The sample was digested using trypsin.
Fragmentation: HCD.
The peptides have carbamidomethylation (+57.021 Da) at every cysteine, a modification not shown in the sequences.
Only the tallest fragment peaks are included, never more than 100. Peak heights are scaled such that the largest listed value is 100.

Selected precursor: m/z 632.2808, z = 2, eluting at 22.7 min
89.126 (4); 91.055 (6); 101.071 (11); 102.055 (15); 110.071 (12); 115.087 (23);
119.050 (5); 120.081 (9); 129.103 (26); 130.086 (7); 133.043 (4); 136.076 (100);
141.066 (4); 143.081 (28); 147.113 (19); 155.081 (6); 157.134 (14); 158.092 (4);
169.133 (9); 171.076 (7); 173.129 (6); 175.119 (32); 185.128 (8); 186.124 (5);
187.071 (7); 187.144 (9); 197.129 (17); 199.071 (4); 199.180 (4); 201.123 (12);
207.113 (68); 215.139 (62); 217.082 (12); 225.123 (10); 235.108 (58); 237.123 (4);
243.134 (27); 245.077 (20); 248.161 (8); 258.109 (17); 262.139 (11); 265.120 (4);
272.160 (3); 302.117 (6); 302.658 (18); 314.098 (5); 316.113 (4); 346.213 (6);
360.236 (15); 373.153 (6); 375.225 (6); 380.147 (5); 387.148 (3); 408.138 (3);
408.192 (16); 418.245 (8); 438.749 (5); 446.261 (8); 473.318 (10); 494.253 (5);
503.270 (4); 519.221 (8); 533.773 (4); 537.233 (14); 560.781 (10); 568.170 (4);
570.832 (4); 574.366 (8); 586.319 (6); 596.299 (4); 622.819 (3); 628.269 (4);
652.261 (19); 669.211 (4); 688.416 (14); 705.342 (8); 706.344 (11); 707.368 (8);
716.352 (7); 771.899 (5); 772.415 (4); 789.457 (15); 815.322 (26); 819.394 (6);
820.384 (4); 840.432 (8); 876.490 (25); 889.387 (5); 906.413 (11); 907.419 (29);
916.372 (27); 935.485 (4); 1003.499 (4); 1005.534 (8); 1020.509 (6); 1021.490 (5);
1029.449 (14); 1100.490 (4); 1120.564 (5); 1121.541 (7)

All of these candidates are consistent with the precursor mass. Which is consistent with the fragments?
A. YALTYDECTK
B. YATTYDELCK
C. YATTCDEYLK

Answer: A
Matched b and y ions per candidate: 10 for A, 4 for B and 4 for C.

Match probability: 99%
Annotated peaks: Imm-Y (136.076); a2 (207.113); b2 (235.108); y7 (916.372); y1-H2O (129.103); y6 (815.322); y5 (652.261); y1 (147.113); y3 (408.192); Imm-E (102.055); y8 (1029.449); y4 (537.233); y2 (248.161); y4-H2O (519.221); y1-NH3 (130.086); int. TYD (380.147); y9 (1100.490); int. YDEC (568.170); Imm-C(cam) (133.043); int. YDE (408.138)